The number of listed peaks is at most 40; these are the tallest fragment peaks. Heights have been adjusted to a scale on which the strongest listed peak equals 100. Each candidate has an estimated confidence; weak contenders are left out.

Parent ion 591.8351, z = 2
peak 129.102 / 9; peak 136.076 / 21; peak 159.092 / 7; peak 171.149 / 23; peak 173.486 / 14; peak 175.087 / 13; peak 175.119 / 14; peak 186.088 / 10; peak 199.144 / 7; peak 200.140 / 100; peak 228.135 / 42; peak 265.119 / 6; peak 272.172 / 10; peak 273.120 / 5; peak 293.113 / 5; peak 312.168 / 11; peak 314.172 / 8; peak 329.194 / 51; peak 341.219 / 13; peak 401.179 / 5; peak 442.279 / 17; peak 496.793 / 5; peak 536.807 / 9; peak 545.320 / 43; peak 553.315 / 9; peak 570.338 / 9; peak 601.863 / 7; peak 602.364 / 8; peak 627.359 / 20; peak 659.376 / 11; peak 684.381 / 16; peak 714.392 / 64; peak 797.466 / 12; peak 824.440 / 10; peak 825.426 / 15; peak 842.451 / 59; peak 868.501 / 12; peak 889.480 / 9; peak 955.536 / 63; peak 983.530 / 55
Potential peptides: {"QVILGNTAGGPR": "90%"}
Molecular formula: C50H87N17O16
Calculated mass: 1181.6517 Da
Matched intensity: 49%
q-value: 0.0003
Protein match: Calpain-13 (CAPN13, Q6MZZ7)
Precursor neutral mass: 1181.656 Da
Order not shown by the fragments: Q1-V2, L4-G9
Fragment assignments:
175.119  y1
186.088  AGG internal
200.140  a2
228.135  b2
272.172  y2
273.120  GNT internal
312.168  y3-NH3
329.194  y3
341.219  b3
824.440  y9-H2O
825.426  y9-NH3
842.451  y9
955.536  y10

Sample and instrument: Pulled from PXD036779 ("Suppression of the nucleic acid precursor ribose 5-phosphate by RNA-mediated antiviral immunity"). Origin (species): Homo sapiens. Sample conditions: strain: HEK293 (PKR suppressed); material: cells; time: 48 h after transfection; extract: GFP-Trap pull-down, tryptic digest. The proteins were cleaved with trypsin. The mass spectrometer used for acquisition was Orbitrap Fusion.